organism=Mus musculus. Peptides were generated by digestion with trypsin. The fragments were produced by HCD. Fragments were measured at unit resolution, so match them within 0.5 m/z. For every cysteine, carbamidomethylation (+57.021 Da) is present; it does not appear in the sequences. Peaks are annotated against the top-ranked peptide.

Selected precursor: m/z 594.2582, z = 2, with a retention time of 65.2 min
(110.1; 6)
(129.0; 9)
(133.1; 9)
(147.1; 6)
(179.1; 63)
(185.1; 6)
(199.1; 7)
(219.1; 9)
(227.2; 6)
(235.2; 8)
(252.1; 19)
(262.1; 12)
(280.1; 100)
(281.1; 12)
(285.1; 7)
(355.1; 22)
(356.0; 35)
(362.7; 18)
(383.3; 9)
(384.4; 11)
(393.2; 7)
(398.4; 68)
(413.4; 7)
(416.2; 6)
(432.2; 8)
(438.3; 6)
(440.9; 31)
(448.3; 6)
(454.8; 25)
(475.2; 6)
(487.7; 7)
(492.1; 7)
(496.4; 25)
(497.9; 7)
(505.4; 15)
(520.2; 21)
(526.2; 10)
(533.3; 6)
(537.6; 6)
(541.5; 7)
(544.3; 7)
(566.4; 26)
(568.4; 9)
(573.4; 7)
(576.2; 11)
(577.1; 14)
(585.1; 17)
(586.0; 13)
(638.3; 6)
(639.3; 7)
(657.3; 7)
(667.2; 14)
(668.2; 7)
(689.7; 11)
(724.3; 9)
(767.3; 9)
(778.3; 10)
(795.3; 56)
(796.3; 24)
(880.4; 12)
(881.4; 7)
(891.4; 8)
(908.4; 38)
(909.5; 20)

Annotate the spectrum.
y1 +C at 179.1, y2 +T at 280.1, y3 +I at 393.2, b2 +NH at 252.1, b3 +M at 383.3, b4 +H at 520.2, b5 +F at 667.2, b6 +G at 724.3, b6++ at 362.7, b7 +A at 795.3, b7++ at 398.4, b8 +I at 908.4, b8++ at 454.8, b9++ +T at 505.4, y2-H2O at 262.1, b2-NH3 at 235.2, b7-NH3 at 778.3, b8-NH3 at 891.4, a3 at 355.1, a4 at 492.1, a5 at 639.3, a7 at 767.3, a8 at 880.4, prec-H2O++ at 585.1, Imm-H at 110.1, b7 13C at 796.3, b8 13C at 909.5

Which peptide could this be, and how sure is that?
1. NHMHFGAITC, 0.99